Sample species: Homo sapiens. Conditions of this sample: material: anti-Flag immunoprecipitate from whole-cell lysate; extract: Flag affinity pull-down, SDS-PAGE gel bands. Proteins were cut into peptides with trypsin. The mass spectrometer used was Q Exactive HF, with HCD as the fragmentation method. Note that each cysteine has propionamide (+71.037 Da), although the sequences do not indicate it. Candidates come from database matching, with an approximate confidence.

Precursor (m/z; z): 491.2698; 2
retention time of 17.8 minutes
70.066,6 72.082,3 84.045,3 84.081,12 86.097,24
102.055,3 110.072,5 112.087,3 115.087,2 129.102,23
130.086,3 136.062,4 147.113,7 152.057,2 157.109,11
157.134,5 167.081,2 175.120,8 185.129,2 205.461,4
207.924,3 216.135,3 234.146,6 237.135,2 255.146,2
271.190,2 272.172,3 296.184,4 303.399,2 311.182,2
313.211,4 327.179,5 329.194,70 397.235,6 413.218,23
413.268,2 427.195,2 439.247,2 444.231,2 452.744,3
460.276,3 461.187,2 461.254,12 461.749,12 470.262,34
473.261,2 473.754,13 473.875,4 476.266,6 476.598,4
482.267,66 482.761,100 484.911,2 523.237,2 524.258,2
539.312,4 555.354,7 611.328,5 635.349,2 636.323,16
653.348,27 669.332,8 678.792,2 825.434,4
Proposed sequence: RRPQDGPR
Assignment confidence: 0.98
PTMs: none
Formula: C39H68N18O12
Calculated mass: 980.5264 Da
Mass error: -1.4 ppm
Matched intensity: 59%
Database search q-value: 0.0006
Taxon: Homo sapiens
Residues whose order the peaks leave open: P3-D5
Peak identities: P immonium = 70.066; Q-NH3 immonium = 84.045; R-NH3 immonium = 112.087; y1-H2O+ = 157.109; y1+ = 175.120; y2-NH3+ = 255.146; y2+ = 272.172; b2-NH3+ = 296.184; y3-H2O+ = 311.182; b2+ = 313.211; b5++ = 327.179; y3+ = 329.194; y7++ = 413.218; y4-NH3+ = 427.195; prec-H2O++ = 482.267; prec-NH3++ = 482.761; b5-NH3+ = 636.323; b5+ = 653.348; y6+ = 669.332; y7+ = 825.434